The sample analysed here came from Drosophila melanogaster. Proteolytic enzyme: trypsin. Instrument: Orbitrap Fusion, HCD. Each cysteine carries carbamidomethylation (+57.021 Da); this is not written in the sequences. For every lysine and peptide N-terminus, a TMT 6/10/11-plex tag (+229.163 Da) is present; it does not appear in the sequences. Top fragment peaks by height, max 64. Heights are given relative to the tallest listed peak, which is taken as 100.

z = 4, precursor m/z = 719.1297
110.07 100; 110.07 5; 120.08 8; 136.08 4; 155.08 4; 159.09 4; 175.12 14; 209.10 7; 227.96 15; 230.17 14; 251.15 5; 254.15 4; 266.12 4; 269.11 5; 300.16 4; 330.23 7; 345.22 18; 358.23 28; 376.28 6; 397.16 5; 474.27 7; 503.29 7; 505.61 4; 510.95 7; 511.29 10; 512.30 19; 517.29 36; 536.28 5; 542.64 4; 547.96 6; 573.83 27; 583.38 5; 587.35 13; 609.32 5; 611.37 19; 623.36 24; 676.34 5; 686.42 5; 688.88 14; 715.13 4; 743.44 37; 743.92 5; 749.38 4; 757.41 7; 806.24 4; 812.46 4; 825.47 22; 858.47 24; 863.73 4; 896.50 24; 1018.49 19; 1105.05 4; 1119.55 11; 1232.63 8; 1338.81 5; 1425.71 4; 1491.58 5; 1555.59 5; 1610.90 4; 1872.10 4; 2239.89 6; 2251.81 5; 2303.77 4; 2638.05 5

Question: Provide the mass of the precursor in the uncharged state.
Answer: 2872.490 Da, from (m/z − 1.00728) × 4.

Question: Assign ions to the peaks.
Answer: 110.07 -> H immonium, 155.08 -> PG internal, 175.12 -> y1, 209.10 -> AH internal, 230.17 -> whole tag, 251.15 -> HL internal, 254.15 -> PGV internal, 266.12 -> HQ internal, 269.11 -> MH internal, 300.16 -> LEG internal, 330.23 -> a1, 345.22 -> y3, 358.23 -> b1, 397.16 -> MHQ internal, 474.27 -> y4, 512.30 -> b3, 517.29 -> b8^2, 547.96 -> b13^3, 573.83 -> b9^2, 583.38 -> a4, 587.35 -> y5, 611.37 -> b4, 623.36 -> b10^2, 686.42 -> y6, 688.88 -> b11^2, 743.44 -> y7, 749.38 -> y13^2, 757.41 -> b12^2, 825.47 -> b6, 858.47 -> y8, 896.50 -> b7, 1018.49 -> y9, 1119.55 -> y10, 1232.63 -> y11

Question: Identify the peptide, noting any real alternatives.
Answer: QPGVVDAHLVMHQLTCN[Deamidated]GVLEGIR - 0.99